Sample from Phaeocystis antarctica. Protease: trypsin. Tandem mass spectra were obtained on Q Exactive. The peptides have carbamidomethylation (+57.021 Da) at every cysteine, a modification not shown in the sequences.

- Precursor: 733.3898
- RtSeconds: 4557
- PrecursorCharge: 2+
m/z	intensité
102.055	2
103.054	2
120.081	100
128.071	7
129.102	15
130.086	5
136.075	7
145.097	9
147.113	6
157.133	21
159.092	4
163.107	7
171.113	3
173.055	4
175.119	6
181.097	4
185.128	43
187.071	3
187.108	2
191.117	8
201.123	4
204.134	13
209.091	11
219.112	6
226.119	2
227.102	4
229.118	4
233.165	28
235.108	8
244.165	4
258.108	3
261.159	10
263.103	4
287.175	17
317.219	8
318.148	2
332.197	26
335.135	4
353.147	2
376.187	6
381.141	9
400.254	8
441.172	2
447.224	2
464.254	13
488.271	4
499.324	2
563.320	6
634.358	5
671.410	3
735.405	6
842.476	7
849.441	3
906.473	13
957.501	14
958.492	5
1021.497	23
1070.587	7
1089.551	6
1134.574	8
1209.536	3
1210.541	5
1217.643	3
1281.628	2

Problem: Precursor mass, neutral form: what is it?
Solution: Computed: 1464.765 Da. Method: (m/z − 1.00728) × 2.

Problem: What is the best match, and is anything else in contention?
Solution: IAFLDGNTAVM(+15.99)LGK
Confidence in the match: 0.99

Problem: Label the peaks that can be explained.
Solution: y_1 +K (147.113), y_2 +G (204.134), y_3 +L (317.219), y_4 +M(+15.99) (464.254), y_5 +V (563.320), y_6 +A (634.358), y_7 +T (735.405), y_8 +N (849.441), y_9 +G (906.473), y_10 +D (1021.497), y_11 +L (1134.574), b_2 +IA (185.128), b_3 +F (332.197), y_1-H2O (129.102), y_1-NH3 (130.086), y_2-NH3 (187.108), y_4-CH4SO (400.254), y_4-NH3 (447.224), y_5-CH4SO (499.324), y_7-CH4SO (671.410), y_9-CH4SO (842.476), y_10-CH4SO (957.501), y_11-CH4SO (1070.587), y_12-CH4SO (1217.643), a_2 (157.133), internal AV (171.113), internal DG (173.055), internal AF-CO (191.117), internal LD-CO (201.123), internal AF (219.112), internal LD (229.118), internal FL-CO (233.165), internal FL (261.159), internal AVM(+15.99) (318.148), internal FLD (376.187), imm. F (120.081)